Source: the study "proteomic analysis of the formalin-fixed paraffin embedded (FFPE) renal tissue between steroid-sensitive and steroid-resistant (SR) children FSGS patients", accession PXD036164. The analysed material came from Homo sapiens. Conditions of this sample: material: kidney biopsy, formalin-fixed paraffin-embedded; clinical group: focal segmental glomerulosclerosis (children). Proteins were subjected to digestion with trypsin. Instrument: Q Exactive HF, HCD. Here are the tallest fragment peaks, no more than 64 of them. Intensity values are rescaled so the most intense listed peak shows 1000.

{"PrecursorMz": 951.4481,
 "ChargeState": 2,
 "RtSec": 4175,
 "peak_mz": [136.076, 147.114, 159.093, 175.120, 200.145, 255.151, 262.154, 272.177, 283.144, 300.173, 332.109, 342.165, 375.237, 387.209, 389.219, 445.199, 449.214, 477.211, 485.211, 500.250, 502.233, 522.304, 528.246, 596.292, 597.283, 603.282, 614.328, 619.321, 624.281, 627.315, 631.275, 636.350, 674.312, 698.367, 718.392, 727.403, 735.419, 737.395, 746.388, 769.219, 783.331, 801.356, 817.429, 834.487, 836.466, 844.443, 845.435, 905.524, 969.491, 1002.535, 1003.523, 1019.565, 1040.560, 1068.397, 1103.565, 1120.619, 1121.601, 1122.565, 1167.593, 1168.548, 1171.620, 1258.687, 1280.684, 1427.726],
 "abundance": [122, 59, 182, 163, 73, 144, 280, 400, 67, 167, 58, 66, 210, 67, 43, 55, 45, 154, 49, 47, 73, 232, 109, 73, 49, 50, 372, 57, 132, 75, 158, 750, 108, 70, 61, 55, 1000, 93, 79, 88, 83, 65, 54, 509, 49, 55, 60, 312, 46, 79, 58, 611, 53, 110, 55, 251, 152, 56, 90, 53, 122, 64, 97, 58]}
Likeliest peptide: WLSDEC(triox)TNAVVNFLSR, probability 0.90
Precursor error: +10.0 ppm | Share of listed intensity explained: 62% | Bonds covered: 14 of 15 | Protein match: Enoyl-CoA delta isomerase 2 (ECI2, O75521) | Position in protein: 375-390 | Residues the ladder does not order: W1-L2
Annotation:
W immonium: 159.093
y1+: 175.120
y2+: 262.154
a2+: 272.177
b2+: 300.173
internal-SDE: 332.109
y3+: 375.237
b3+: 387.209
b4+: 502.233
y4+: 522.304
a5+: 603.282
y5-NH3+: 619.321
b5+: 631.275
y5+: 636.350
y6-NH3+: 718.392
y6+: 735.419
y7+: 834.487
y8+: 905.524
y9-NH3+: 1002.535
y9+: 1019.565
b9+: 1068.397
y10+: 1120.619